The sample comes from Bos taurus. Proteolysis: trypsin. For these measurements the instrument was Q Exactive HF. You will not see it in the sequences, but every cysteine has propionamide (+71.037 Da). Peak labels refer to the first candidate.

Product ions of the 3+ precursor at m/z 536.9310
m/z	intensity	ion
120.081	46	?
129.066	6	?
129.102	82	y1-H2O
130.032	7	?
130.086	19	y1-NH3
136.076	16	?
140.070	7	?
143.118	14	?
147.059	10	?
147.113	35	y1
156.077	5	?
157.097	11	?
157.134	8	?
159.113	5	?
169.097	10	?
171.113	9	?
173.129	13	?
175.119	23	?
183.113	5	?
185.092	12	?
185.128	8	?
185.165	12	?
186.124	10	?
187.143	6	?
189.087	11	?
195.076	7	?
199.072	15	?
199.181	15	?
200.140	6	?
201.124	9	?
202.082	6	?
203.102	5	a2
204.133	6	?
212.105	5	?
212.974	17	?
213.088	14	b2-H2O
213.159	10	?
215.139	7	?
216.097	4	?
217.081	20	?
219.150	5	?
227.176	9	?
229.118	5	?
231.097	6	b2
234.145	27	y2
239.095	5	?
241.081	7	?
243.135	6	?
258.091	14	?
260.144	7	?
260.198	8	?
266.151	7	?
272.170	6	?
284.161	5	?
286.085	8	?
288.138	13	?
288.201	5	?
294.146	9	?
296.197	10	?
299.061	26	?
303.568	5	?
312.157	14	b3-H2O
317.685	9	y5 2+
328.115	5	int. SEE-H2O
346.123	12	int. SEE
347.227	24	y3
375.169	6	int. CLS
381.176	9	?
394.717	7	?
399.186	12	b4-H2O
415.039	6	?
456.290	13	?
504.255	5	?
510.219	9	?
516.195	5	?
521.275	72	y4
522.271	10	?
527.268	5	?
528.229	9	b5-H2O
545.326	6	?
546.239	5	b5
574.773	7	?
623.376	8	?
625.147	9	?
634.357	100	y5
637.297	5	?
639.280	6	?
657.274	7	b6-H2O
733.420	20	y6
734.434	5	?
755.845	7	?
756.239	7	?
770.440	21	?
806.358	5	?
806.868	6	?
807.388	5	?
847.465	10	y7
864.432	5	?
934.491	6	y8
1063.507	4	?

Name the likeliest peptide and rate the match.
ETVSEESNVLCLSK
Estimated probability: 0.99

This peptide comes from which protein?
Elongation factor 2 (EEF2, Q3SYU2), residues 581 to 594.

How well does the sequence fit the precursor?
The computed m/z is 536.9310; the error is therefore -0.1 ppm.